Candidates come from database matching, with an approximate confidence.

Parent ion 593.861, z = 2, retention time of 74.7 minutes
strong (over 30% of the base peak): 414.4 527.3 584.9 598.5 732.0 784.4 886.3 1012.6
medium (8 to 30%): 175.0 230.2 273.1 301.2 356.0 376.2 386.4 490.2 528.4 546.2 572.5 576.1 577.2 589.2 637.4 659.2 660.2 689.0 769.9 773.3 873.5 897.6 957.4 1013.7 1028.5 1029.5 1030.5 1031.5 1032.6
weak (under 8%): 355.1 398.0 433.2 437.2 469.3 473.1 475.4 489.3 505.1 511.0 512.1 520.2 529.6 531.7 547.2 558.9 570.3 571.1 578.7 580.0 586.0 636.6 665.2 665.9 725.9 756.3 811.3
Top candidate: [+229.1629]-ALLAWLDR (0.99)
Formula: C53[13C]4H92N13[15N]O13
Calculated monoisotopic mass: 1185.7073 Da
Share of listed intensity explained: 43%
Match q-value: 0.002
Precursor neutral mass: 1185.707 Da
Order taken from the database: none
Identified fragments: 1012.6 (b7+), 527.3 (b3+), 598.5 (b4+), 784.4 (b5+), 584.9 (parent-H2O++), 886.3 (y7+), 773.3 (y6+), 301.2 (b1+), 273.1 (a1+), 175.0 (y1+), 897.6 (b6+), 1013.7 (b7+ isotope), 528.4 (b3+ isotope), 589.2 (y4+), 570.3 (a4+)

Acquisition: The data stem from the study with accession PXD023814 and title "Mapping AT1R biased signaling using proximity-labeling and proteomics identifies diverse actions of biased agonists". Origin (species): Homo sapiens. Recorded for this sample: material: cells (streptavidin-enriched proximity-labeled proteins); genotype: doxycycline-inducible AT1R-APEX overexpression; extract: biotin-streptavidin enrichment; method: TMT multiplexed labeling, Orbitrap. Digestion protease: trypsin. Fragmentation mode: CID. Fragment masses are of low resolution, good to about 0.5 m/z.